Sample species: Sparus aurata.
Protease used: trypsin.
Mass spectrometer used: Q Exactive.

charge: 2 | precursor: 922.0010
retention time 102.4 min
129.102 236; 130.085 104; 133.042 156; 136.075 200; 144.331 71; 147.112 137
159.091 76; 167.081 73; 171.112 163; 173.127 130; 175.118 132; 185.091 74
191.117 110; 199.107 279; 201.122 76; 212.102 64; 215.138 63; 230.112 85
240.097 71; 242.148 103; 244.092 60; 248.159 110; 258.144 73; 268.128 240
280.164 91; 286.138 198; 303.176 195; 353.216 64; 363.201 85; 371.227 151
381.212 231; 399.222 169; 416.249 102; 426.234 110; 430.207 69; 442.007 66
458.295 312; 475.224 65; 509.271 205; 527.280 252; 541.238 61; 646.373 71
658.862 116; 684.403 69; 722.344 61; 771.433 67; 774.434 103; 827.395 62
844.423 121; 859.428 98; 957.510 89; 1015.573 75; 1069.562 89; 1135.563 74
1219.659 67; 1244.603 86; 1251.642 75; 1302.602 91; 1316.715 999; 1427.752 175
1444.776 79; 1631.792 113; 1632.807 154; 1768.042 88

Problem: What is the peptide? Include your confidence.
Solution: TPSIQPGFGAIQSTPLTK
Assignment confidence: 99%

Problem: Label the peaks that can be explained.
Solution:
1316.715: y13
458.295: y4
199.107: b2
527.280: b5
268.128: b3-18
129.102: y1-18
381.212: b4-18
509.271: b5-18
286.138: b3
1427.752: y14-17
399.222: b4
171.112: a2
371.227: a4
147.112: y1
173.127: int. SI-28
658.862: y13(2+)
248.159: y2
426.234: int. PSIQ
130.085: y1-17
242.148: int. IQ
774.434: y7
1069.562: b11
1444.776: y14
201.122: int. SI
1015.573: y10
185.091: int. PS
258.144: a3
167.081: int. PS-18
646.373: y6
430.207: int. QPGF
1219.659: y12
215.138: int. LT

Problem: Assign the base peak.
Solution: The identity of the m/z 1316.715 peak is y13: the last 13 residues (PGFGAIQSTPLTK), charge 1+.

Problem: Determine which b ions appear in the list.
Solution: b2, b3, b4, b5 and b11.

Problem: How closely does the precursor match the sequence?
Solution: We calculate m/z 922.0016, so the error is -0.7 ppm.